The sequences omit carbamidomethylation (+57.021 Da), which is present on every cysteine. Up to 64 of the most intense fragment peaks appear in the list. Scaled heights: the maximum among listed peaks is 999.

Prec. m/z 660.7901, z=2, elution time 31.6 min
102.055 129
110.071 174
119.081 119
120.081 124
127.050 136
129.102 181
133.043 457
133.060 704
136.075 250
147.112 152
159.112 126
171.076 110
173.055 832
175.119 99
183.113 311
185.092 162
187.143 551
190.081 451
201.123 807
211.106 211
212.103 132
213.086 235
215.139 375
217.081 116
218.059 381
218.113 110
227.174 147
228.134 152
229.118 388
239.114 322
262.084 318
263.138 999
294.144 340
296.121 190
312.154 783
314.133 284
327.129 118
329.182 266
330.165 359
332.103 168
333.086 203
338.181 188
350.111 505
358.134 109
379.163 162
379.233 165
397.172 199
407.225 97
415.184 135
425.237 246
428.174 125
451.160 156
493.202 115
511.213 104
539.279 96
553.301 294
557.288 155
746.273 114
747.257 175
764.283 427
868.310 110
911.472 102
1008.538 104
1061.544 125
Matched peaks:
102.055 a1
133.043 Imm-C(cam)
133.060 y1
173.055 y2-NH3
185.092 int PD-CO
187.143 int TI-CO
190.081 y2
201.123 a2
211.106 b2-H2O
212.103 int NP
213.086 int PD
215.139 int TI
217.081 int DT
218.059 int CG
228.134 int IN
229.118 b2
262.084 int TC
296.121 int PDT-H2O
312.154 b3-H2O
314.133 int PDT
327.129 int NPD
329.182 int TIN
330.165 b3
332.103 y3-H2O
333.086 y3-NH3
350.111 y3
425.237 b4-H2O
428.174 int NPDT
451.160 y4
539.279 b5-H2O
557.288 b5
746.273 y7-H2O
747.257 y7-NH3
764.283 y7
Plausible peptides: {"EVTINPDTTCGN": "99%"}
Mods: only the fixed ones; Calculated mass: 1319.5663 Da; Intensity explained: 65%; Bonds covered: 7 of 11; Cleavage: one end was not made by the enzyme

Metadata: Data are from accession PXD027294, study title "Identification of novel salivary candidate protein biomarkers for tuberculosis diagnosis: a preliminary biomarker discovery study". Species of origin: Homo sapiens. Conditions of this sample: material: saliva. The sample was digested using trypsin. Acquisition: HCD on Q Exactive.